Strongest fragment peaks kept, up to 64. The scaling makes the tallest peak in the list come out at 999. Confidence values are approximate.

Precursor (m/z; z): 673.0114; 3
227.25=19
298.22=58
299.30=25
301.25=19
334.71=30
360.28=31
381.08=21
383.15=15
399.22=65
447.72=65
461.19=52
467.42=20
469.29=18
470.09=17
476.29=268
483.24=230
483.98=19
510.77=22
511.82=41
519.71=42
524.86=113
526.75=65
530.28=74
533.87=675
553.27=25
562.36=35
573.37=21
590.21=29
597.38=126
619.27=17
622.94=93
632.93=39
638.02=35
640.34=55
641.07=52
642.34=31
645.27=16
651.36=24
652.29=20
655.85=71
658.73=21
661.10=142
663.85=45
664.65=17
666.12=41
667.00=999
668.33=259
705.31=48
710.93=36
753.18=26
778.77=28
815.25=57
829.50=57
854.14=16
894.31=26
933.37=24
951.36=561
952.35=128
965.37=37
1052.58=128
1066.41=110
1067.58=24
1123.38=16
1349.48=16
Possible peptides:
#1 [+229.1629]-APAQAPEATPTYETGQR | 99%
Molecular formula: C84[13C]4H138N23[15N]O30 | Monoisotopic mass: 2016.0115 Da | Mass error: +0.4 ppm | Share of listed intensity explained: 76% | Backbone bonds with an ion: 11 of 16 | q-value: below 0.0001 | Observed mass: 2016.012 Da | Order taken from the database: P2-A3, P6-E7, P10-T11, G15-R17
Peak annotations:
360.28 → y3
461.19 → y4
590.21 → y5
753.18 → y6
951.36 → y8
476.29 → y8++
1052.58 → y9
526.75 → y9++
562.36 → y10++
710.93 → y13++
301.25 → b1
469.29 → b3
597.38 → b4
668.33 → b5
894.31 → b7
965.37 → b8
483.24 → b8++
1066.41 → b9
533.87 → b9++
632.93 → b11++
778.77 → b13++
829.50 → b14++
933.37 → y8-H2O
651.36 → b5-NH3
524.86 → b9-H2O++
705.31 → b12-H2O++
667.00 → prec-H2O+++
952.35 → y8 isotope
1067.58 → b9 isotope

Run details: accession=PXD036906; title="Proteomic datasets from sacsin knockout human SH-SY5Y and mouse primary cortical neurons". Source organism: Mus musculus. Digestion enzyme: trypsin. Fragmentation | CID. Expect fragment mass errors of up to 0.5 m/z.